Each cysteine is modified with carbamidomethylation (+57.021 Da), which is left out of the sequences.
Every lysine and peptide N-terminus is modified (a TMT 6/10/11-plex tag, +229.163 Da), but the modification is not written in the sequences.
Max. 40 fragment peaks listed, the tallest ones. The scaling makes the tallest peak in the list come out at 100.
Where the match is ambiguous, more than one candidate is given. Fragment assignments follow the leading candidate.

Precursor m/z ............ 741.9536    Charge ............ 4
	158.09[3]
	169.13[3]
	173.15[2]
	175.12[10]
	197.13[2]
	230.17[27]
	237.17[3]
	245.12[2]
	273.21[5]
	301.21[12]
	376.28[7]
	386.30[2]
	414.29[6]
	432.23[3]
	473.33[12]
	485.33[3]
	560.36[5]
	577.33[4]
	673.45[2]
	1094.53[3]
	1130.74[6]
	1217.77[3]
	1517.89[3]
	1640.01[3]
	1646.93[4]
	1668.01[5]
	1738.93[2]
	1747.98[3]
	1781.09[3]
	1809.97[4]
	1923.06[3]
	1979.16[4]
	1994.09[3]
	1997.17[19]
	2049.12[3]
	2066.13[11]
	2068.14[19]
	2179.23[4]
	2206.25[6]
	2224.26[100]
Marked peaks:
| m/z | ion |
|---|---|
| 376.28 | y1 +K |
| 473.33 | y2 +P |
| 237.17 | y2^2 |
| 560.36 | y3 +S |
| 673.45 | y4 +L |
| 1668.01 | b8 |
| 1781.09 | b9 +I |
| 1997.17 | b11 +TD |
| 1979.16 | b11-H2O |
| 1640.01 | a8 |
| 230.17 | tag ion |
Top hit: VKKYEQGFITDPVVLSPK
Confidence in the match: fairly high
Modified residues: only the fixed ones; Elemental formula: C128[13C]16H234N26[15N]4O35; Precursor error: -0.6 ppm; From protein: Inosine-5'-monophosphate dehydrogenase 2 (IMPDH2, P12268); Position in protein: 107-124; Species: Homo sapiens; Measured neutral mass: 2963.785 Da; Residues the ladder does not order: V1-F8, T10-D11, P12-V14

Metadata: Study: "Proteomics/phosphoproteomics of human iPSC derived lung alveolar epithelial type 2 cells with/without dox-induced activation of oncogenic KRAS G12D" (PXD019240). The sample comes from Homo sapiens. Recorded for this sample: strain: iPSC line with NKX2-1 GFP and SFTPC tdTomato reporters; material: iPSC-derived alveolar epithelial type 2 cells; genotype: doxycycline-inducible KRAS G12D in AAVS1; extract: whole proteome; tmt mix: doxycycline vs vehicle. The protein sample was treated with trypsin for digestion. Instrument used: Q Exactive HF-X. The peak lists were processed by MaxQuant, which moves fragments of known charge to their 1+ m/z.